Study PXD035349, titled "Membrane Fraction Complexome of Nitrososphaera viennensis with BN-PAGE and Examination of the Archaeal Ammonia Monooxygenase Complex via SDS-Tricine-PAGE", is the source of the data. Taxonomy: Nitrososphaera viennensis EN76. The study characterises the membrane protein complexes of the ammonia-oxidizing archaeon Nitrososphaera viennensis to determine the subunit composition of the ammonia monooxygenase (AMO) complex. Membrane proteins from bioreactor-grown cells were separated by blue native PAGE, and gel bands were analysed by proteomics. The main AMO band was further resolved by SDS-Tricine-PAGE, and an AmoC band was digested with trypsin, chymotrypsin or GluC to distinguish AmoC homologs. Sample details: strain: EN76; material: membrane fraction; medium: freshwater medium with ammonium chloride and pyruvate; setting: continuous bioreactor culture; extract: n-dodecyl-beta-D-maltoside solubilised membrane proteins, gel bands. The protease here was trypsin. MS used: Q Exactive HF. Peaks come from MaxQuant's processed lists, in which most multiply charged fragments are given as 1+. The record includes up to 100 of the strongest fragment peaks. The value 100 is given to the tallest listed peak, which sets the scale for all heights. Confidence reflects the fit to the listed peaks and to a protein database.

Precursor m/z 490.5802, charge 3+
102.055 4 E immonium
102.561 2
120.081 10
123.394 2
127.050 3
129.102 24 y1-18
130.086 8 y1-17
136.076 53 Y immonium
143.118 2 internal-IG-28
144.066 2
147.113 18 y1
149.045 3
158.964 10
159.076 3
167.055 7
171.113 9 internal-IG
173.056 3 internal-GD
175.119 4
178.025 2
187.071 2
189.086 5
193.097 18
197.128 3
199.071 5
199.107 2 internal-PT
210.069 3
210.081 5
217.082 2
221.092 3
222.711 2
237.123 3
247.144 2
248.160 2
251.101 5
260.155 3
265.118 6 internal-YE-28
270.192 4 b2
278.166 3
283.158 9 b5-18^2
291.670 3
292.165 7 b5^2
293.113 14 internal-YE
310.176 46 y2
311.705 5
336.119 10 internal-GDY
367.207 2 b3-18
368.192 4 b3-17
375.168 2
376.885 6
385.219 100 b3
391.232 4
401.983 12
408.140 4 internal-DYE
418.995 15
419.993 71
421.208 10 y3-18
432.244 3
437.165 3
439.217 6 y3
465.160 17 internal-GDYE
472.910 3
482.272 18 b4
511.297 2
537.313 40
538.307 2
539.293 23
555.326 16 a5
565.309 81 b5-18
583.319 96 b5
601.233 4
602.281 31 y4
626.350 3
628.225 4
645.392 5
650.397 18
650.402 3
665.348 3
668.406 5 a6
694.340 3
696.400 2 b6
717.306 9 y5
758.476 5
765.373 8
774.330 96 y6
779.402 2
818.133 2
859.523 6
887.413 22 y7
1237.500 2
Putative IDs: {"RLDPTIGDYEYK": "near certain"}
Modifications: none
Elemental formula: C66H100N16O22
Calculated monoisotopic mass: 1468.7198 Da
Error: -0.7 ppm
Explained intensity: 66%
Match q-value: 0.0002
Protein match: tRNA (guanine(46)-N(7))-methyltransferase (NVIE_015460, A0A060HKM2)
Position in protein: 91-102
Neutral mass: 1468.719 Da
Order taken from the database: R1-L2